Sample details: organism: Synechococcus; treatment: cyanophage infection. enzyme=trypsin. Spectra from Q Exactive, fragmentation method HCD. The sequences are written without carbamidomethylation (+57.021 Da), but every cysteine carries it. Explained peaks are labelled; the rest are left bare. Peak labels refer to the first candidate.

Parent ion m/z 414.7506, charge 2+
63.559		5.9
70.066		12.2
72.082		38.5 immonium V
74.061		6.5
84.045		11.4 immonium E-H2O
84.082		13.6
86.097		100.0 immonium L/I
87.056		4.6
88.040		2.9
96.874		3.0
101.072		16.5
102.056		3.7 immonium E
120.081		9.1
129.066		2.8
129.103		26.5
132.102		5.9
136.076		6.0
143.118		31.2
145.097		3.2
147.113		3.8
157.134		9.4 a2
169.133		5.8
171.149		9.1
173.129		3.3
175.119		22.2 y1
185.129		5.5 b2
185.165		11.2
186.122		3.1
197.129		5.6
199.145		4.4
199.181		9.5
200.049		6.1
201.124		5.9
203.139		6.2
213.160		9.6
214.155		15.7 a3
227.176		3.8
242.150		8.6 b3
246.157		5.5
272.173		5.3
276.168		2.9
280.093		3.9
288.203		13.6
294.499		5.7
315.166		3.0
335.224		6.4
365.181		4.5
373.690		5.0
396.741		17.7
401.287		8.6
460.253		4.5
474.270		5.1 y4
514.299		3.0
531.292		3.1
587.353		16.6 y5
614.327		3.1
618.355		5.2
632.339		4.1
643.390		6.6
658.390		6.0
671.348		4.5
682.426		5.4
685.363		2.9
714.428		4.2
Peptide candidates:
1) LAGIAVER - 60%
2) QLADLLR - 5%
The evidence is split between these peptides.
Observed mass: 827.487 Da